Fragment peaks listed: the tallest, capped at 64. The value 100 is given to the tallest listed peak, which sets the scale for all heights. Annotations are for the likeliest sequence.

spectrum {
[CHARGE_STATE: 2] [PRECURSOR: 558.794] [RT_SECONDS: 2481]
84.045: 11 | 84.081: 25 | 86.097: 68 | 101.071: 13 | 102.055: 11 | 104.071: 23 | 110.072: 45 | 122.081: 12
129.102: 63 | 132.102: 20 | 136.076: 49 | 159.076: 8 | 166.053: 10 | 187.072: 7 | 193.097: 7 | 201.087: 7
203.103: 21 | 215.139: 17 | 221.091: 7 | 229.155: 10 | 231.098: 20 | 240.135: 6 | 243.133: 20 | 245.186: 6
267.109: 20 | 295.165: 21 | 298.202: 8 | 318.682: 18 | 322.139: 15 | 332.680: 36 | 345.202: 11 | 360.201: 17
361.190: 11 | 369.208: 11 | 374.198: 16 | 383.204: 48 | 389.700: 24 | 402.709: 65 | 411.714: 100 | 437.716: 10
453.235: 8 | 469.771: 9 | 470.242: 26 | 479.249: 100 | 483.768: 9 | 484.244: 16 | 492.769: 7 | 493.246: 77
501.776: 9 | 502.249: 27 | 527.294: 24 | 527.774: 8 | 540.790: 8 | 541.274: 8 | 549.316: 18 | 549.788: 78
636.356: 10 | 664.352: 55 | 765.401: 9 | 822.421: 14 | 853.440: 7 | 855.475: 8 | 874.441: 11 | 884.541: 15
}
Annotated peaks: {"132.102": "y1", "295.165": "y2", "453.235": "y4", "527.294": "b5", "664.352": "b6", "332.680": "b6 2+", "765.401": "b7", "383.204": "b7 2+", "822.421": "b8", "411.714": "b8 2+", "493.246": "b9 2+", "374.198": "b7-H2O 2+", "402.709": "b8-H2O 2+", "484.244": "b9-H2O 2+", "636.356": "a6", "549.788": "precursor-H2O 2+", "159.076": "internal-TG", "193.097": "internal-GY-CO", "215.139": "internal-EL-CO", "221.091": "internal-GY", "243.133": "internal-EL", "322.139": "internal-TGY", "84.045": "imm. E-H2O", "86.097": "imm. L/I", "102.055": "imm. E", "110.072": "imm. H", "136.076": "imm. Y"}
Likeliest peptide: RELAGHTGYL (0.99)
PTMs: none | Molecular formula: C49H77N15O15 | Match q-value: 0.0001 | From protein: Guanine nucleotide-binding protein G(I)/G(S)/G(T) subunit beta-1 (GNB1, P62873) | Organism: Homo sapiens | Neutral mass: 1115.573 Da | Order not fixed by the main ion series: R1-G5

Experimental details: The origin of the sample is Homo sapiens. The study asks how the aminopeptidase ERAP2 shapes the peptide repertoire presented by HLA-B*40:02, an MHC class I allele linked to ankylosing spondylitis. HLA-B*40:02-bound peptides from wild-type and CRISPR ERAP2-knockout C1R-B*40:02 transfectant cells were compared by label-free quantitative LC-MS/MS, with three independent preparations per cell line. Conditions of this sample: strain: HMy2.C1R transfected with HLA-B*40:02; material: B lymphoblastoid cells; extract: HLA class I-bound peptides (W6/32 immunoaffinity, acid elution). Protease digestion: not performed. Instrument: Q Exactive; fragmentation: HCD.